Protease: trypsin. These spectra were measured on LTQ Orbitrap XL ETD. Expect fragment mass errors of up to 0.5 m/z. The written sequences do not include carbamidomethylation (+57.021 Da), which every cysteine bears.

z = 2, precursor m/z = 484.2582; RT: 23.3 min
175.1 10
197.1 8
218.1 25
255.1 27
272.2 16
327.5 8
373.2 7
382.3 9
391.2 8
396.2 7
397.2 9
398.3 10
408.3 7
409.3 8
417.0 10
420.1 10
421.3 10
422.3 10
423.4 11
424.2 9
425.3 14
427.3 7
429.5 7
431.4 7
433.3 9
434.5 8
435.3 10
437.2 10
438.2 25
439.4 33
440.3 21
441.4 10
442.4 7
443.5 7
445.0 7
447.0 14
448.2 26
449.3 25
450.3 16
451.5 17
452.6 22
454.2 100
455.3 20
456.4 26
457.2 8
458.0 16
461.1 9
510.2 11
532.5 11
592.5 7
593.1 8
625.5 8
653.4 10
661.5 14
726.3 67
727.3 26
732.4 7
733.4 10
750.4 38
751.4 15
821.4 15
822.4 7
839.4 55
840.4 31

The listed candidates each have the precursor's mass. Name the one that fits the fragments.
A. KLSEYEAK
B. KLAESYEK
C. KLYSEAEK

KLSEYEAK, choice A.

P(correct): 0.98
Labelled peaks:
218.1: y2
510.2: y4
726.3: y6
839.4: y7
750.4: b6
821.4: b7
732.4: b6-H2O
733.4: b6-NH3
727.3: y6 M+1
751.4: b6 M+1
840.4: y7 M+1